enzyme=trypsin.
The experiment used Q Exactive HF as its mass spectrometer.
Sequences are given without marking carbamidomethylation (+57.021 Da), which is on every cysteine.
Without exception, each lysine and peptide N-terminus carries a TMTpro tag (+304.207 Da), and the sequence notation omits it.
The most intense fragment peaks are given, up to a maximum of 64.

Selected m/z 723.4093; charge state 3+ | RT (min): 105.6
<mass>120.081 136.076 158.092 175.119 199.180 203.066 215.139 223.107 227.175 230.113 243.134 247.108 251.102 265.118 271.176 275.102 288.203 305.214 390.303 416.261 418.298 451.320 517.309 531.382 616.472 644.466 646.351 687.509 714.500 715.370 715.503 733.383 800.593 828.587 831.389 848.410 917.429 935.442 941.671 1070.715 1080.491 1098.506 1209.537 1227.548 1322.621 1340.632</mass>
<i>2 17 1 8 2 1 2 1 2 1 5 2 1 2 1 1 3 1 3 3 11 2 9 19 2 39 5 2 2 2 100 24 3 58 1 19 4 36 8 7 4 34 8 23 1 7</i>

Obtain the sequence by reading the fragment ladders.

The neutral mass calculated from the precursor m/z 723.4093 and charge 3+ is 2167.206 Da.

Series: y; read from: C-terminus; start: water plus a proton (19.018):
y1 175.119: +156.101 = R
y2 288.203: +113.084 = L/I
y3 416.261: +128.058 = Q
y4 517.309: +101.048 = T
y5 646.351: +129.042 = E
y6 733.383: +87.032 = S
y7 848.410: +115.027 = D
y8 935.442: +87.032 = S
y9 1098.506: +163.064 = Y
y10 1227.548: +129.042 = E
y11 1340.632: +113.084 = L/I
Difference between MH+ and the last y ion: 827.58 = unidentified residues

Series: b; read from: N-terminus; start: a proton (1.007):
b1 418.298: +417.291 = L/I with the terminal +304.21
b2 531.382: +113.084 = L/I
b3 644.466: +113.084 = L/I
b4 715.503: +71.037 = A
b5 828.587: +113.084 = L/I
b6 941.671: +113.084 = L/I
b7 1070.715: +129.044 = E

It matches ILLALLEYSDSETQLR, which is 2167.206 Da by calculation. The steps do not tell L from I, so the letters chosen there are not shown by the ladders.

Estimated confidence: 99%
Assigned peaks: 715.503 [b(4)], 828.587 [b(5)], 644.466 [b(3)], 935.442 [y(8)], 1098.506 [y(9)], 733.383 [y(6)], 1227.548 [y(10)], 848.410 [y(7)], 531.382 [b(2)], 136.076 [immonium Y], 418.298 [b(1)], 517.309 [y(4)], 175.119 [y(1)], 941.671 [b(6)], 1209.537 [y(10)-H2O], 1340.632 [y(11)], 1070.715 [b(7)], 243.134 [internal LE], 646.351 [y(5)], 1080.491 [y(9)-H2O], 917.429 [y(8)-H2O], 288.203 [y(2)], 390.303 [a(1)], 800.593 [a(5)], 416.261 [y(3)], 199.180 [internal LL-CO], 215.139 [internal LE-CO], 227.175 [internal LL], 715.370 [y(6)-H2O], 687.509 [a(4)], 616.472 [a(3)], 305.214 [cleaved tag], 158.092 [y(1)-NH3], 223.107 [internal YS-CO], 271.176 [y(2)-NH3], 230.113 [internal TQ], 251.102 [internal YS], 203.066 [internal SD], 831.389 [y(7)-NH3], 1322.621 [y(11)-H2O]